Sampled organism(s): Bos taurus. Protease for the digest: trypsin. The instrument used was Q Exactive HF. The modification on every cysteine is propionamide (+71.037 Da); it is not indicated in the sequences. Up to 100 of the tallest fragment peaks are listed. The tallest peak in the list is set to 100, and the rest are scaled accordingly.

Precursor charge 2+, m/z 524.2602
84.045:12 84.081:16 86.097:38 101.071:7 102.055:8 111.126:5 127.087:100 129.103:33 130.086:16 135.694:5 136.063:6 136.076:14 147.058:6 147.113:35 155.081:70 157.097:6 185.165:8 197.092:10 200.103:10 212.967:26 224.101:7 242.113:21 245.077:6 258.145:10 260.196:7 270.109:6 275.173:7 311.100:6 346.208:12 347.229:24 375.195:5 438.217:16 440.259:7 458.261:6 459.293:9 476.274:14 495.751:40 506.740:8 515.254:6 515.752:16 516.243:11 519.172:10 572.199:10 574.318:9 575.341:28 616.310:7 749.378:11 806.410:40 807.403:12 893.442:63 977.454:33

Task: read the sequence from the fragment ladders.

The uncharged mass of the precursor at m/z 524.2602 (2+) is 1046.506 Da.

From a start of water plus a proton (19.018), the y ions read from the C-terminal end:
y1 147.113: +128.095 = K
y2 260.196: +113.083 = L/I
y3 347.229: +87.033 = S
y4 476.274: +129.045 = E
y5 575.341: +99.067 = V
y6 749.378: +174.037 = C(+71.04)
y7 806.410: +57.032 = G
y8 893.442: +87.032 = S
From the last y ion to the whole peptide (MH+): 154.07 = tentatively G + P, order unknown

b ladder (N-terminus first), start = proton (1.007):
b2 155.081: +154.074 = tentatively G + P, order unknown
b3 242.113: +87.032 = S

Reading, N- to C-terminus: [154.074]SGCVESLK (unresolved stretches are given as masses). L stands for leucine or isoleucine, which have the same mass.

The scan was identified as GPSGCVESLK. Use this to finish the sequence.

- GP: calculated 154.074, observed 154.074
Its calculated mass is 1046.507 Da, and the precursor gives 1046.506.

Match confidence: very high
Annotated peaks:
ion	m/z
imm E-18	84.045
imm K-17	84.081
imm L/I	86.097
imm E	102.055
a2	127.087
y1-18	129.103
y1-17	130.086
y1	147.113
b2	155.081
b3-18	224.101
b3	242.113
y2	260.196
y3	347.229
y6(2+)	375.195
y8-18(2+)	438.217
y4-18	458.261
y4	476.274
y9(2+)	495.751
parent-18(2+)	515.254
parent-17(2+)	515.752
y5	575.341
y6	749.378
y7	806.410
y8	893.442